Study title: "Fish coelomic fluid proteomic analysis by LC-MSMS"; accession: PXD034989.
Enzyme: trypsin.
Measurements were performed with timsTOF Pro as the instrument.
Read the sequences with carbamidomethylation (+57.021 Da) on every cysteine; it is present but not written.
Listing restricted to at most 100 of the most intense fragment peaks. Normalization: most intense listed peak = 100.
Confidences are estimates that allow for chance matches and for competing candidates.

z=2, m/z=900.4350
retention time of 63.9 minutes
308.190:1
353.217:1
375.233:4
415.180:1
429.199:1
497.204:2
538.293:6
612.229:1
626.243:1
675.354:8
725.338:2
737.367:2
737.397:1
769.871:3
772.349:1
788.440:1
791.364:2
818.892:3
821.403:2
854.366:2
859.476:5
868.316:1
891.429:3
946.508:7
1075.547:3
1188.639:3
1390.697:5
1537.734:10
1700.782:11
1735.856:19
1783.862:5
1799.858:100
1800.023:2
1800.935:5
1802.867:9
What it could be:
1. VYM(ox)SDLESALHYSLR (0.99)
Elemental formula: C79H122N20O26S
Calculated mass: 1798.8560 Da
Precursor error: -0.3 ppm
Intensity explained: 74%
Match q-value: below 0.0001
Ion assignments: {"y_3": 375.233, "y_4": 538.293, "y_5": 675.354, "y_6": 788.440, "y_7": 859.476, "y_8": 946.508, "y_9": 1075.547, "y_10": 1188.639, "y_12": 1390.697, "y_13": 1537.734, "y_14": 1700.782, "b_4": 497.204, "b_5": 612.229, "b_7": 854.366, "parent-H2O 2+": 891.429, "parent": 1799.858}